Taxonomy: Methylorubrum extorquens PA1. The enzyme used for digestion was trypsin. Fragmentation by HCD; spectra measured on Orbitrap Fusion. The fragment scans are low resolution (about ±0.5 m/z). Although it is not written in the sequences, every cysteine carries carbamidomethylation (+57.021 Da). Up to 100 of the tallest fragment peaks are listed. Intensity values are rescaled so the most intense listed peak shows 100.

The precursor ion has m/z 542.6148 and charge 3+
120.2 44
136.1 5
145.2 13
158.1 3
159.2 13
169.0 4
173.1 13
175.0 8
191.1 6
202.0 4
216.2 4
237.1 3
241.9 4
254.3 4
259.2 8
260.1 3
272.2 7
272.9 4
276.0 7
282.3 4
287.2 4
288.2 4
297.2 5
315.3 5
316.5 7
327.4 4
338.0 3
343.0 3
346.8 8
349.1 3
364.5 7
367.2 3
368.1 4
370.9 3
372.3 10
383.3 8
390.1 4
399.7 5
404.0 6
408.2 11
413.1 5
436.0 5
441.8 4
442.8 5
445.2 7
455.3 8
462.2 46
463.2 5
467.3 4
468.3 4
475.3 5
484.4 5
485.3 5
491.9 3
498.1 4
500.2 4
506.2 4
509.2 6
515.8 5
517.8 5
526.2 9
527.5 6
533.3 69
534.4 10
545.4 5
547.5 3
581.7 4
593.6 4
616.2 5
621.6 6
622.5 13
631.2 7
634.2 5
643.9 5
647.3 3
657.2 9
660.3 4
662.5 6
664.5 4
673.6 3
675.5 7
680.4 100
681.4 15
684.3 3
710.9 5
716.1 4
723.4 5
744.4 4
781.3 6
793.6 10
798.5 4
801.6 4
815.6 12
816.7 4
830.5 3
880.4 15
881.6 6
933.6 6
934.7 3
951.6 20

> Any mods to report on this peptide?
No, none.

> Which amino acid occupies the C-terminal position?
R, that is, arginine.

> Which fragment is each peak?
y1 +R	175.0
y3 +WT	462.2
y4 +A	533.3
y5 +F	680.4
y6 +I	793.6
y7 +S	880.4
y8 +A	951.6
b2 +AT	173.1
b5 +STN	475.3
b9-H2O++	408.2
a2	145.2
imm(F)	120.2
imm(W)	159.2
y3 isotope	463.2
y4 isotope	534.4
y5 isotope	681.4
y7 isotope	881.6

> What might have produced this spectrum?
1. ATSTNSIASIFAWTR (confidence 0.99)

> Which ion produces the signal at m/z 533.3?
What appears at m/z 533.3 is y4, namely the last 4 residues (AWTR), charge 1+.

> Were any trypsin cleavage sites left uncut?
Count: 0.

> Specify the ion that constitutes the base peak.
m/z 680.4 represents y5, namely the last 5 residues (FAWTR), charge 1+.